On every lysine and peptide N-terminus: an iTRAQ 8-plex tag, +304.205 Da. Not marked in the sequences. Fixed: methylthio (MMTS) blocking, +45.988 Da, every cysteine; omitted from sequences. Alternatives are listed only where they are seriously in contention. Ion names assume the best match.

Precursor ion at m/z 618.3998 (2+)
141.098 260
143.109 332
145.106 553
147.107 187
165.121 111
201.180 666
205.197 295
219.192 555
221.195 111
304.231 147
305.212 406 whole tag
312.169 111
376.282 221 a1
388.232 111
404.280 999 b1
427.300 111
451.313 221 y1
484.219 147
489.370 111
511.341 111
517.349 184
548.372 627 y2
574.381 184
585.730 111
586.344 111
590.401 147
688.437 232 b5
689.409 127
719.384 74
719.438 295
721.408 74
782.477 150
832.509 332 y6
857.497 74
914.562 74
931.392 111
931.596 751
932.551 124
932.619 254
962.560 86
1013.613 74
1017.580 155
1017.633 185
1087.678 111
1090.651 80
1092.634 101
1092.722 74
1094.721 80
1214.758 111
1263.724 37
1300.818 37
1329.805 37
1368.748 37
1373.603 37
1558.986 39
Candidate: VGGLGPK (0.65); else something else (0.35)
Measured neutral mass: 1234.785 Da

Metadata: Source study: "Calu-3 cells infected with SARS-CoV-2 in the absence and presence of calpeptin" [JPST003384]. Organism of origin: Homo sapiens. Experimental condition: strain: Calu-3; material: cells. The sample was digested using trypsin. The instrument was TripleTOF 5600.